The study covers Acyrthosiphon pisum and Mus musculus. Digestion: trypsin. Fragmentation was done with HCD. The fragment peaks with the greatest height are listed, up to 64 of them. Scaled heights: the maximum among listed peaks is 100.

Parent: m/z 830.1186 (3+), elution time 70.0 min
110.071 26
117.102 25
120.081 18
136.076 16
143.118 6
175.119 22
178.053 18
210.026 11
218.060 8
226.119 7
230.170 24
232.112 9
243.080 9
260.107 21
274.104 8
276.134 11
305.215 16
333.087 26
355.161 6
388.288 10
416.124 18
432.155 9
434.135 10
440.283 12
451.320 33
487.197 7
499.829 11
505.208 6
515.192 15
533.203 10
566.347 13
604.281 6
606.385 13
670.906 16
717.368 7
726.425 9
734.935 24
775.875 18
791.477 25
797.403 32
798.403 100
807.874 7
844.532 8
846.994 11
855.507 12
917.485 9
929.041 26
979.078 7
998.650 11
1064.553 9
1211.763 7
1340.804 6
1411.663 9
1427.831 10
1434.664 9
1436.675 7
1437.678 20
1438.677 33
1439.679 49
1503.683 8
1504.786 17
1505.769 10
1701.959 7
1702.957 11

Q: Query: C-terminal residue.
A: Lysine (K)

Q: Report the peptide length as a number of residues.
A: Length: 16 residues.

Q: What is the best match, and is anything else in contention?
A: VC[+57.0215]GDTVFQLQENVK[+304.2071]DK[+304.2071] (99%)

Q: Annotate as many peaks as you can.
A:
y_1 451.32
y_2 566.35
y_3 998.65
y_3(2+) 499.83
y_5 1211.76
y_5(2+) 606.39
y_6 1340.80
y_6(2+) 670.91
y_7(2+) 734.94
y_8(2+) 791.48
y_9(2+) 855.51
y_10(2+) 929.04
b_2 260.11
b_4 432.16
b_5 533.20
y_7-17(2+) 726.43
y_9-17(2+) 846.99
b_5-18 515.19
a_2 232.11
a_5 505.21
int GDT 274.10
int C[+57.0215]GD 333.09
int C[+57.0215]GDT 434.14
immonium F 120.08
tag ion 305.22